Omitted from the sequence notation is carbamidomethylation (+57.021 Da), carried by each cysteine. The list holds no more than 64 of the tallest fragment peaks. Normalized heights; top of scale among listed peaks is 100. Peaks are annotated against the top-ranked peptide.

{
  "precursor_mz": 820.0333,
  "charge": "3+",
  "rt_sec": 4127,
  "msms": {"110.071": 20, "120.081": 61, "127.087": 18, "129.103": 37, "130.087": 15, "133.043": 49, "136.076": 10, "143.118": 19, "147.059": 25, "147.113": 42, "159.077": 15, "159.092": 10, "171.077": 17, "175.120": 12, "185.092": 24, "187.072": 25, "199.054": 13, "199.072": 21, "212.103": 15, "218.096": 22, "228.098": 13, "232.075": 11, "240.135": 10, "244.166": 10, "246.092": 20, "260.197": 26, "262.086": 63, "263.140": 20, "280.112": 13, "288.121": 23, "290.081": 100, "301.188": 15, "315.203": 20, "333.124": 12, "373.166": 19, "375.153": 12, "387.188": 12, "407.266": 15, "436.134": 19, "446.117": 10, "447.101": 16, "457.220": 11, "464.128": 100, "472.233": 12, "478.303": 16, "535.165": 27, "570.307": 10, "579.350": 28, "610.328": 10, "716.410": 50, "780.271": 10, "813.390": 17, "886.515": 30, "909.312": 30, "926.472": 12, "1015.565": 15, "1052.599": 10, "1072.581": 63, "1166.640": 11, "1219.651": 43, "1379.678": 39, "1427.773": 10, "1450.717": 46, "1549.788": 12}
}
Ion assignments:
b3: 464.13
y10: 1072.58
F immonium: 120.08
y6: 716.41
C(cam) immonium: 133.04
y13: 1450.72
y11: 1219.65
y1: 147.11
y12: 1379.68
y1-H2O: 129.10
y8: 886.52
b8: 909.31
y5: 579.35
b4: 535.17
y2: 260.20
GE internal: 187.07
TGE internal: 288.12
H immonium: 110.07
a3: 436.13
y4: 478.30
AS internal: 159.08
y3: 407.27
y9: 1015.57
y1-NH3: 130.09
y14: 1549.79
STGE internal: 375.15
TGEV internal: 387.19
AC internal: 232.08
HTAF internal: 457.22
b7: 780.27
b3-H2O: 446.12
y11 2+: 610.33
Proposed sequence: [+43.0058]-CEMASTGEVACFGEGIHTAFLK (prob. 0.99)
Modifications: carbamylation on the N-terminus
Calculated monoisotopic mass: 2457.0763 Da
Precursor mass error: +0.7 ppm
Protein match: Carbamoyl-phosphate synthase [ammonia], mitochondrial (CPS1, P31327)
Taxon: Homo sapiens
Order taken from the database: C1-M3, S5-G7, G15-I16

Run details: Species sampled: Homo sapiens. Experimental condition: clinical group: histologically normal; time: adult; material: liver; extract: SDS-PAGE gel protein fractionation; method: gel fractionation, LTQ Orbitrap Elite; fraction: 03. Digested with trypsin. Frag. method: HCD.